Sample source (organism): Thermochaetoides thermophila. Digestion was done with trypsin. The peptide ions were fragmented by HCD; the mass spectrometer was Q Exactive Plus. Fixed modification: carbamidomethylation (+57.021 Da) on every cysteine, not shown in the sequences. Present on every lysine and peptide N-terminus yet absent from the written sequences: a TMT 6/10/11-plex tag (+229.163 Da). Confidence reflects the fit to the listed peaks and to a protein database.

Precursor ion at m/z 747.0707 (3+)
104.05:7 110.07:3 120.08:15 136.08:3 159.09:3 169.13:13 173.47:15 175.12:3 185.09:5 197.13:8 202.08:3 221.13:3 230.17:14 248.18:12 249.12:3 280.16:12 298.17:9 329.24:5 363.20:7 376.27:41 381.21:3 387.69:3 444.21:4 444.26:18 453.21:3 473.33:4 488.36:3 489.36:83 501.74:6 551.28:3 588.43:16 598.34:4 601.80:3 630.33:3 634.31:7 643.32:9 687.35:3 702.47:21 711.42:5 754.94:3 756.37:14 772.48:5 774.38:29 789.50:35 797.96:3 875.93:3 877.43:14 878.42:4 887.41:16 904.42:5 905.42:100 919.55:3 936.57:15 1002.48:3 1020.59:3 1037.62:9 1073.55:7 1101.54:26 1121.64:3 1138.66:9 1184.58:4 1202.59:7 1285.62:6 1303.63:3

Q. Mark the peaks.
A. y1 at 376.27; y2 at 489.36; y3 at 588.43; y4 at 702.47; y5 at 789.50; y6 at 936.57; y7 at 1037.62; y8 at 1138.66; b1 at 329.24; b2 at 444.26; b4 at 630.33; b5 at 687.35; b6 at 774.38; b7 at 905.42; b8 at 1002.48; b9 at 1101.54; b10 at 1202.59; b11 at 1303.63; y5-NH3 at 772.48; y7-NH3 at 1020.59; y8-NH3 at 1121.64; b6-H2O at 756.37; b7-H2O at 887.41; b10-H2O at 1184.58; b11-H2O at 1285.62; a7 at 877.43; a9 at 1073.55; internal-PV-CO at 169.13; internal-PV at 197.13; internal-SN at 202.08; internal-TF-CO at 221.13; internal-TF at 249.12; internal-PVT-H2O at 280.16; internal-PVT at 298.17; imm. M at 104.05; imm. F at 120.08; intact tag at 230.17

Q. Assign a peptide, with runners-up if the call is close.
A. VN[+0.9840]GEGSMPVTTFSNVLK
Match probability: 99%

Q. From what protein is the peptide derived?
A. Coatomer subunit gamma (CTHT_0012100, G0S125, Chaetomium thermophilum), residues 754 to 770.